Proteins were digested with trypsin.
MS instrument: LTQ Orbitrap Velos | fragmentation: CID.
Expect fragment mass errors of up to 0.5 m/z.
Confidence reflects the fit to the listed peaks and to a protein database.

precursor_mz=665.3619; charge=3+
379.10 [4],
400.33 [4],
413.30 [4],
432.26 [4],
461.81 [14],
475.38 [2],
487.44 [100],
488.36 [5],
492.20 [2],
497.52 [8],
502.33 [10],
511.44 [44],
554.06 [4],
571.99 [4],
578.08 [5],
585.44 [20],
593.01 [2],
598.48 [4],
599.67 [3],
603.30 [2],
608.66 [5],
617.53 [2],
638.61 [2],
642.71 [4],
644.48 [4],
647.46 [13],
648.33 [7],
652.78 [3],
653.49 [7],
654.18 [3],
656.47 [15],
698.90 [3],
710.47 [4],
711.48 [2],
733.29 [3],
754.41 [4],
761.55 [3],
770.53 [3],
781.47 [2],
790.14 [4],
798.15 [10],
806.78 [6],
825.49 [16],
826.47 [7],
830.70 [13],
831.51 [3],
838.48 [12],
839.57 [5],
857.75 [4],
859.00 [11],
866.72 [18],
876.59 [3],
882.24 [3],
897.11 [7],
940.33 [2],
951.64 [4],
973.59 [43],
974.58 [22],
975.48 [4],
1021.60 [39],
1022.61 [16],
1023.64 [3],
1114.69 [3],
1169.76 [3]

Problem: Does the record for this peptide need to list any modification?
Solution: Modifications to report: none.

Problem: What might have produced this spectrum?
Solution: GEGRPAVSAPVPDYVVPGVK, very strong

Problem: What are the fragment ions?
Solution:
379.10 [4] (unassigned),
400.33 [4] (unassigned),
413.30 [4] (unassigned),
432.26 [4] (unassigned),
461.81 [14] (b10++),
475.38 [2] (unassigned),
487.44 [100] (y9++),
488.36 [5] (unassigned),
492.20 [2] (unassigned),
497.52 [8] (unassigned),
502.33 [10] (b11-H2O++),
511.44 [44] (b11++),
554.06 [4] (unassigned),
571.99 [4] (unassigned),
578.08 [5] (unassigned),
585.44 [20] (y11++),
593.01 [2] (unassigned),
598.48 [4] (y6),
599.67 [3] (unassigned),
603.30 [2] (unassigned),
608.66 [5] (unassigned),
617.53 [2] (b13++),
638.61 [2] (unassigned),
642.71 [4] (unassigned),
644.48 [4] (unassigned),
647.46 [13] (unassigned),
648.33 [7] (unassigned),
652.78 [3] (unassigned),
653.49 [7] (unassigned),
654.18 [3] (unassigned),
656.47 [15] (unassigned),
698.90 [3] (b14++),
710.47 [4] (unassigned),
711.48 [2] (unassigned),
733.29 [3] (unassigned),
754.41 [4] (b8),
761.55 [3] (y7),
770.53 [3] (unassigned),
781.47 [2] (unassigned),
790.14 [4] (unassigned),
798.15 [10] (y16++ or b16++),
806.78 [6] (unassigned),
825.49 [16] (b9),
826.47 [7] (b9 iso1),
830.70 [13] (unassigned),
831.51 [3] (unassigned),
838.48 [12] (unassigned),
839.57 [5] (unassigned),
857.75 [4] (unassigned),
859.00 [11] (unassigned),
866.72 [18] (unassigned),
876.59 [3] (y8),
882.24 [3] (unassigned),
897.11 [7] (unassigned),
940.33 [2] (unassigned),
951.64 [4] (unassigned),
973.59 [43] (y9),
974.58 [22] (y9 iso1),
975.48 [4] (unassigned),
1021.60 [39] (b11),
1022.61 [16] (b11 iso1),
1023.64 [3] (unassigned),
1114.69 [3] (unassigned),
1169.76 [3] (y11)

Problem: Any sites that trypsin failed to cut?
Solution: Missed cleavages: none.